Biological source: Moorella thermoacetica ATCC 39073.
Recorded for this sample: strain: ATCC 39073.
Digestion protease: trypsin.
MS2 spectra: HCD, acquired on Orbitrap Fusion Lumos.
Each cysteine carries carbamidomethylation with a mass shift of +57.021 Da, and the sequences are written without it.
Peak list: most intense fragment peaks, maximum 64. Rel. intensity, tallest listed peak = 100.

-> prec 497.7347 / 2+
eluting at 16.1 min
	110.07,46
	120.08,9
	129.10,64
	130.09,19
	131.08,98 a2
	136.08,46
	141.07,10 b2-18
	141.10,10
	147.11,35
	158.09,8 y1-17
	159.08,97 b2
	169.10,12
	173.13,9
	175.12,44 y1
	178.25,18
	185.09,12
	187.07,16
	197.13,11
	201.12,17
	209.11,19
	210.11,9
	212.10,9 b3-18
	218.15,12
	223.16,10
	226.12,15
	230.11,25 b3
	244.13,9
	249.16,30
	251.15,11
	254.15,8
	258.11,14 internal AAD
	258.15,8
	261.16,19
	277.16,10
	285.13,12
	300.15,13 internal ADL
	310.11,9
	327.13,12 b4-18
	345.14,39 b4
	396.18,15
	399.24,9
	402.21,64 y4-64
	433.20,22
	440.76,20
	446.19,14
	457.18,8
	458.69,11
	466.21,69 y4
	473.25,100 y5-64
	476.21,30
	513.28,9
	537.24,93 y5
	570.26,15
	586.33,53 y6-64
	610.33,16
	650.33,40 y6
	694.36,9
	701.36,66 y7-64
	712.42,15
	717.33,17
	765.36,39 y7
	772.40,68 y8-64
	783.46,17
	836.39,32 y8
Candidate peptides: {"SAADLAGSM[+15.9949]R": 0.99}
Mods: oxidation on M9
Matched intensity: 57%
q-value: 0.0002
Observed mass: 993.455 Da
Residues the ladder does not order: S1-A2, G7-M9